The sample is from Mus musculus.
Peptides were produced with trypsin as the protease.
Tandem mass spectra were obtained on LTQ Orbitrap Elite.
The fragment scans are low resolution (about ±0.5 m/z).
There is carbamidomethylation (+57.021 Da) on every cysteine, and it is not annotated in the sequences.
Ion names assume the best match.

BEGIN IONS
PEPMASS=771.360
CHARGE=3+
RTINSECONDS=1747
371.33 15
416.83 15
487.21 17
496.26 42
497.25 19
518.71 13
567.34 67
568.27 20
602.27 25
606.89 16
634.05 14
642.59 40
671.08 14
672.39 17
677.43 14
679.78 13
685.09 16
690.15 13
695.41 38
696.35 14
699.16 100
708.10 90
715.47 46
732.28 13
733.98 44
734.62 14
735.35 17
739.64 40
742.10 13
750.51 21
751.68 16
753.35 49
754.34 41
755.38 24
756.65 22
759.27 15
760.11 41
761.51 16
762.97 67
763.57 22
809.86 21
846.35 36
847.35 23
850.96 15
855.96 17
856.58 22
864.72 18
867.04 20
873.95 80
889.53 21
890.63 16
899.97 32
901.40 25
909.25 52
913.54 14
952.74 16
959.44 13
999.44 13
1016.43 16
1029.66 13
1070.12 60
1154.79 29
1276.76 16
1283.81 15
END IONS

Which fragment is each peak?
y4 = 496.26, y5 = 567.34, y6 = 695.41, y8 = 889.53, y11(2+) = 634.05, y13(2+) = 733.98, y15(2+) = 855.96, y16(2+) = 913.54, y18(2+) = 999.44, b5 = 487.21, b6 = 602.27, b8 = 846.35, b9 = 959.44, b17(2+) = 909.25, b17-H2O(2+) = 899.97, y12(2+) or y6-H2O = 677.43, y5 13C = 568.27, y6 13C = 696.35, b8 13C = 847.35

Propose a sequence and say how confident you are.
ASRGDDEDISTEFGHKAPSHR (confident, 99%)

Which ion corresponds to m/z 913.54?
mz=913.54; ion=y16(2+); description=the last 16 residues (DEDISTEFGHKAPSHR), charge 2+

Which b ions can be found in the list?
b5, b6, b8, b9 and b17.

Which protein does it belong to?
Histidine-rich calcium-binding protein (Hrc, Q9WVE4), residues 465 to 485.